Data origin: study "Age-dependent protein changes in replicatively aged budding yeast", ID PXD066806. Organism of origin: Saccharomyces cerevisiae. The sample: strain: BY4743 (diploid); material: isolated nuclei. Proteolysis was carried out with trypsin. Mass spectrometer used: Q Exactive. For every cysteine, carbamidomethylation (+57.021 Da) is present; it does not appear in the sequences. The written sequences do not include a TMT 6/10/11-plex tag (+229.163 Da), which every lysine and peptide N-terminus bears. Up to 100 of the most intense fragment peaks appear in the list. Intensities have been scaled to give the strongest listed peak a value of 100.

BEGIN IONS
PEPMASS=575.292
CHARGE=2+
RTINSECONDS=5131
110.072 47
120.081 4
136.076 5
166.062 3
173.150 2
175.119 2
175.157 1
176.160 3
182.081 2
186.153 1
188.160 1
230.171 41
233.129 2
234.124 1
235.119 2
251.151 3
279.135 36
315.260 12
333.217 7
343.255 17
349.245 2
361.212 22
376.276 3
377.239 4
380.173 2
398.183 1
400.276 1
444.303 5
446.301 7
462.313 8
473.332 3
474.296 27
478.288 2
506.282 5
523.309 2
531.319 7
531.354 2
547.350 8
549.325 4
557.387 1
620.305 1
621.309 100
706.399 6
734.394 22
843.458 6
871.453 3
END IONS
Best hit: FEDIHPY 0.98
Mods: only the fixed ones
Elemental formula: C52[13C]4H77N10[15N]O15
Calculated monoisotopic mass: 1148.5705 Da
Share of listed intensity explained: 65%
From protein: Heat shock protein homolog SSE1 (SSE1, P32589)
Species: Saccharomyces cerevisiae
Neutral mass: 1148.569 Da
Termini: one end was not made by the enzyme
Order not fixed by the main ion series: none
Labelled peaks: 110.07 H immonium | 120.08 F immonium | 136.08 Y immonium | 182.08 y_1 | 230.17 whole tag | 235.12 int(HP) | 251.15 int(IH) | 279.14 y_2 | 349.25 a_1 | 377.24 b_1 | 398.18 y_3-H2O | 478.29 a_2 | 506.28 b_2 | 621.31 b_3 | 706.40 a_4 | 734.39 b_4 | 843.46 a_5 | 871.45 b_5